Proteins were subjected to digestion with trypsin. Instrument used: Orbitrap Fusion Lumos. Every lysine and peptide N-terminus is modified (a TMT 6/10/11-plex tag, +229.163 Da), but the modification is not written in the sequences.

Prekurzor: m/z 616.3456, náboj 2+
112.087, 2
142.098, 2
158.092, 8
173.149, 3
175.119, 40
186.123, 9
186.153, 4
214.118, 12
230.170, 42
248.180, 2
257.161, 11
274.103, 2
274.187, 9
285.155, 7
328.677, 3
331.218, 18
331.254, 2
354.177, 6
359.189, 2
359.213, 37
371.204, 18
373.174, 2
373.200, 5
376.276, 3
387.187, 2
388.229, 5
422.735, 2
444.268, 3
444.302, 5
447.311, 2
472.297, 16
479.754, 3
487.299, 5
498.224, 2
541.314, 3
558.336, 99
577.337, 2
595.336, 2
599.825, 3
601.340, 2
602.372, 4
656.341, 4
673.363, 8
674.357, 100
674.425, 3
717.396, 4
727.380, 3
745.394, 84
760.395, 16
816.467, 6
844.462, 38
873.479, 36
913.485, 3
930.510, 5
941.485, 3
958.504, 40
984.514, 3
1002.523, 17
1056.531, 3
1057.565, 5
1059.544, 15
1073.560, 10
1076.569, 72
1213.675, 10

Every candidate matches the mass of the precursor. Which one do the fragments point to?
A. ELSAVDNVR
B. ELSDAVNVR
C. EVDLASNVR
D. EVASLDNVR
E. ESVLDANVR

B = ELSDAVNVR. b and y ions with a match: 11 for A, 15 for B, 8 for C, 8 for D and 8 for E.

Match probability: 99%
Assignments: 112.087 -> immonium R-17, 158.092 -> y1-17, 175.119 -> y1, 186.123 -> VN-28 internal, 214.118 -> VN internal, 230.170 -> cleaved tag, 257.161 -> y2-17, 274.103 -> SDA internal, 274.187 -> y2, 285.155 -> AVN internal, 331.218 -> a1, 359.213 -> b1, 371.204 -> y3-17, 373.174 -> SDAV internal, 387.187 -> LSDA internal, 388.229 -> y3, 444.302 -> a2, 472.297 -> b2, 487.299 -> y4, 541.314 -> b3-18, 558.336 -> y5, 656.341 -> b4-18, 673.363 -> y6, 674.357 -> b4, 717.396 -> a5, 727.380 -> b5-18, 745.394 -> b5, 760.395 -> y7, 816.467 -> a6, 844.462 -> b6, 873.479 -> y8, 930.510 -> a7, 941.485 -> b7-17, 958.504 -> b7, 1057.565 -> b8